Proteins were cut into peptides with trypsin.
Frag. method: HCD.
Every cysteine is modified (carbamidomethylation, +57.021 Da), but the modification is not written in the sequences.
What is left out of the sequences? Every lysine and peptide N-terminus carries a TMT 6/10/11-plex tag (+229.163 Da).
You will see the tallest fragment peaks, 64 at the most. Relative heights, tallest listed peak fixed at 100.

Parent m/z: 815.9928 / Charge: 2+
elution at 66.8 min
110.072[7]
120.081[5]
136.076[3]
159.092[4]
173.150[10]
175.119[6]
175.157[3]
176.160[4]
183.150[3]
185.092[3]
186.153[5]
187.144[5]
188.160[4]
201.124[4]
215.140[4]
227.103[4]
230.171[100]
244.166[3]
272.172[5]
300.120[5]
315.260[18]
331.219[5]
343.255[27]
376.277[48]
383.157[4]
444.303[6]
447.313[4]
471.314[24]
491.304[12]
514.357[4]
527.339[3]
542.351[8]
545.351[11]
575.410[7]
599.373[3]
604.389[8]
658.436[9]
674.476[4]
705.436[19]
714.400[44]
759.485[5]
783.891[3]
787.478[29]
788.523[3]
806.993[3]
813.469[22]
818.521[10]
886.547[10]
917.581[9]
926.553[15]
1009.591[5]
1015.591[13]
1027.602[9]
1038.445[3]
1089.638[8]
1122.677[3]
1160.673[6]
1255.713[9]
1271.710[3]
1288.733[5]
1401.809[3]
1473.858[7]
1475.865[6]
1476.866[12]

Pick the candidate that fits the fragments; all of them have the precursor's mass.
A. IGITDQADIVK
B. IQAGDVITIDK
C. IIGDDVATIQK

B - IQAGDVITIDK. A count of matched b and y ions gives 4 for A, 18 for B and 4 for C.

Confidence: very high
Ion assignments: 230.171 -> whole tag, 376.277 -> y1, 714.400 -> b5, 343.255 -> b1, 471.314 -> b2, 813.469 -> b6, 705.436 -> y4, 315.260 -> a1, 926.553 -> b7, 1015.591 -> y7-NH3, 491.304 -> y2, 818.521 -> y5, 1255.713 -> b10, 1027.602 -> b8, 917.581 -> y6, 1089.638 -> y8, 542.351 -> b3, 604.389 -> y3, 1160.673 -> y9, 1288.733 -> y10, 1009.591 -> b8-H2O, 187.144 -> internal IT-CO, 514.357 -> a3, 215.140 -> internal IT, 806.993 -> precursor-H2O++, 1271.710 -> y10-NH3, 599.373 -> b4, 1122.677 -> b9-H2O